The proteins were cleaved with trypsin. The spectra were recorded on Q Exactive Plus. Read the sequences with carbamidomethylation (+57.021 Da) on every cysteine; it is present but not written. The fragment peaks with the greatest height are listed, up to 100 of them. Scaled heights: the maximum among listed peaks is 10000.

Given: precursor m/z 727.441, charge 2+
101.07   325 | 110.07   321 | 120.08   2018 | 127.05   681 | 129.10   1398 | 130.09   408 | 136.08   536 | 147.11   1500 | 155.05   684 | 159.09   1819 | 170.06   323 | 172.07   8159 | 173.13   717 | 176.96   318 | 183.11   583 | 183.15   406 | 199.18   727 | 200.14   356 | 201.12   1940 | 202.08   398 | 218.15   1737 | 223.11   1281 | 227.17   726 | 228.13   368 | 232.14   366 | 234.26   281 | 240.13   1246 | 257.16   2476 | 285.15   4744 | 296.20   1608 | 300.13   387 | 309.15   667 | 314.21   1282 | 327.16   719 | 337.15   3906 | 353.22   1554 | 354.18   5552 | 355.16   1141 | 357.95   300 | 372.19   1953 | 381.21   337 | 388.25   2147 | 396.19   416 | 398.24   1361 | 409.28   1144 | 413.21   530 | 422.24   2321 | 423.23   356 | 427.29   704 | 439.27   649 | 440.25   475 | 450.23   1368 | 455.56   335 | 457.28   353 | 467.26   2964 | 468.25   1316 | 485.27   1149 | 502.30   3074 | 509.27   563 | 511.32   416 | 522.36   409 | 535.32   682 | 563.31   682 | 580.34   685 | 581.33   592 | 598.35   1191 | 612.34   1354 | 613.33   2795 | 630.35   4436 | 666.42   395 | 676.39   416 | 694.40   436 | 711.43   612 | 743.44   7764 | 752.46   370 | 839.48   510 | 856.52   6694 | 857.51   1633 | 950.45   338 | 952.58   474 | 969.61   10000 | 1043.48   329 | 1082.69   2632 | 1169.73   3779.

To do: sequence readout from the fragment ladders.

Precursor: m/z 727.441; charge: 2+; neutral mass: 1452.867 Da.

Stepping through the y ions from the C-terminus, beginning from water plus a proton (19.018):
y1 147.11: +128.09 = K
y2 218.15: +71.04 = A
y4 388.25: +170.10 = a gap (could be A + V, or G + L/I, in either order)
y5 502.30: +114.05 = N
y6 630.35: +128.05 = Q
y7 743.44: +113.09 = L/I
y8 856.52: +113.08 = L/I
y9 969.61: +113.09 = L/I
y10 1082.69: +113.08 = L/I
y11 1169.73: +87.04 = S
Going from the last y ion to the whole peptide (MH+): 284.14 = a gap (could be F + H, or Q + R, in either order)

Reading from the N-terminal end, the b series starts at a proton (1.007):
b2 172.07: +171.06 = a gap (could be G + N, in either order)
b3 285.15: +113.08 = L/I
b4 372.19: +87.04 = S
b5 485.27: +113.08 = L/I
b6 598.35: +113.08 = L/I
b7 711.43: +113.08 = L/I
b9 952.58: +241.15 = a gap (could be L/I + Q, in either order)

From these steps alone: <171.06>LSLLLLQN<170.10>AK. Any L could be I.

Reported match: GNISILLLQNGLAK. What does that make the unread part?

Gap 171.06 -> GN (171.064)
Gap 170.10 -> GL (170.106)
Peptide mass: 1452.866 Da (calculated).

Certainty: 99%
Fragment assignments:
147.11	y1
218.15	y2
388.25	y4
502.30	y5
630.35	y6
743.44	y7
856.52	y8
969.61	y9
1082.69	y10
1169.73	y11
172.07	b2
285.15	b3
372.19	b4
485.27	b5
598.35	b6
711.43	b7
952.58	b9
129.10	y1-H2O
130.09	y1-NH3
200.14	y2-H2O
201.12	y2-NH3
314.21	y3-NH3
613.33	y6-NH3
155.05	b2-NH3
354.18	b4-H2O
355.16	b4-NH3
467.26	b5-H2O
468.25	b5-NH3
580.34	b6-H2O
581.33	b6-NH3
694.40	b7-NH3
257.16	a3
457.28	a5
199.18	int IL-CO
227.17	int IL
228.13	int NI
300.13	int QNG
427.29	int ISIL
101.07	imm Q